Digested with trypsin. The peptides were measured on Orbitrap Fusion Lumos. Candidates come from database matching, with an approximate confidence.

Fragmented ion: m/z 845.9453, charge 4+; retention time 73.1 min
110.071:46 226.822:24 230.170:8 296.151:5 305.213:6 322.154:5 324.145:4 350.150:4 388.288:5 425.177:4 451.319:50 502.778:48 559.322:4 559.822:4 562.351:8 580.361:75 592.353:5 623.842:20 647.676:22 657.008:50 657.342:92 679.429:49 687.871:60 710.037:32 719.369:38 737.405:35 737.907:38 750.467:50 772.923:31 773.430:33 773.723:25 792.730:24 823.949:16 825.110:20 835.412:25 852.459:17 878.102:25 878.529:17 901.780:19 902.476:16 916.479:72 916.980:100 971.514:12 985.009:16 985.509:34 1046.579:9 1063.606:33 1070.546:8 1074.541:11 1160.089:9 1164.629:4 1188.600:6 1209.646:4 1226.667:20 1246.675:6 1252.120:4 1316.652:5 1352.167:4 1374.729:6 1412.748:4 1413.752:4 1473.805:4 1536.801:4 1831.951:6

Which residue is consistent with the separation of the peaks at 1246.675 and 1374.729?
That is a gap of 128.054, so it matches glutamine (Q) (residue mass 128.059).

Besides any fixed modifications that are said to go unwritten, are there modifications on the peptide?
Yes, list a TMTpro tag on the N-terminus and a TMTpro tag on K24.

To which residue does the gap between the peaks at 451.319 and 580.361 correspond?
Here the gap is 129.042, a match for glutamate (E) with its residue mass of 129.043.

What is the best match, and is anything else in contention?
1. [+304.2071]-MRPSLDIEQVATGEHWYGQQAVEK[+304.2071] - high

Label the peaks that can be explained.
imm. H	110.07
int. HW-CO	296.15
whole tag	305.21
int. WY-CO	322.15
int. HW	324.15
int. WY	350.15
int. TGEH	425.18
y1+	451.32
b6++	502.78
b7++	559.32
b7++ M+1	559.82
y2-H2O+	562.35
y2+	580.36
b2+	592.35
b8++	623.84
b15+++	657.01
b15+++ M+1	657.34
y3+	679.43
b9++	687.87
b10++	737.41
b10++ M+1	737.91
y4+	750.47
b11++	772.92
b11++ M+1	773.43
y5+	878.53
b14++	916.48
b14++ M+1	916.98
b15++	985.01
b15++ M+1	985.51
y7-NH3+	1046.58
y7+	1063.61
y8-NH3+	1209.65
y8+	1226.67
b8+	1246.68
b19++	1252.12
b9+	1374.73
y9+	1412.75
y9+ M+1	1413.75
b10+	1473.81
b14+	1831.95

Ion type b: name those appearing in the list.
b2, b6, b7, b8, b9, b10, b11, b14, b15 and b19.

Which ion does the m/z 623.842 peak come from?
The signal at m/z 623.842 is annotated b8++: the first 8 residues (MRPSLDIE), charge 2+.

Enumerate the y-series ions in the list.
y1, y2, y3, y4, y5, y7, y8 and y9.

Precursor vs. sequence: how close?
The calculated value is m/z 845.9443, and the resulting error is +1.2 ppm.